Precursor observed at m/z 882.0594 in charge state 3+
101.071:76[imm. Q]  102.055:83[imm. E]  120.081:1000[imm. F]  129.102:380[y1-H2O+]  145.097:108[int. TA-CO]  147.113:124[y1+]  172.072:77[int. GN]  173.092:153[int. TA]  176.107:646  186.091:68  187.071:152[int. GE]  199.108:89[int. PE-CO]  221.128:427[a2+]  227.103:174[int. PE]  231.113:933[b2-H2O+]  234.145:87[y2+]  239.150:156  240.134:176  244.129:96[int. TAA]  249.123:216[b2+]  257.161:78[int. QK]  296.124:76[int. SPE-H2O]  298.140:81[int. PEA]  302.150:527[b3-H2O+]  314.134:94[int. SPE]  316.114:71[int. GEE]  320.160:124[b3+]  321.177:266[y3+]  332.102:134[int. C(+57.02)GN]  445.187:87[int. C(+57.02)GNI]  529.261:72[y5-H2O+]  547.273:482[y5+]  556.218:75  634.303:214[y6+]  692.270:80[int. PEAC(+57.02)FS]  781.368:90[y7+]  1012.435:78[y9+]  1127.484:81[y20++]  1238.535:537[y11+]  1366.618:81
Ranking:
* FTAAGEEC(+57.02)GNIQKPEAC(+57.02)FSPESSK, very high, 99%
Chemical formula: C111H170N30O41S2 | Precursor error: -0.7 ppm | Explained intensity: 86% | Bond coverage: 11 of 23

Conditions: The sample is from Rattus norvegicus. Sample details: method: nanoLC-MS/MS, data-dependent acquisition, label-free. The digestion used trypsin.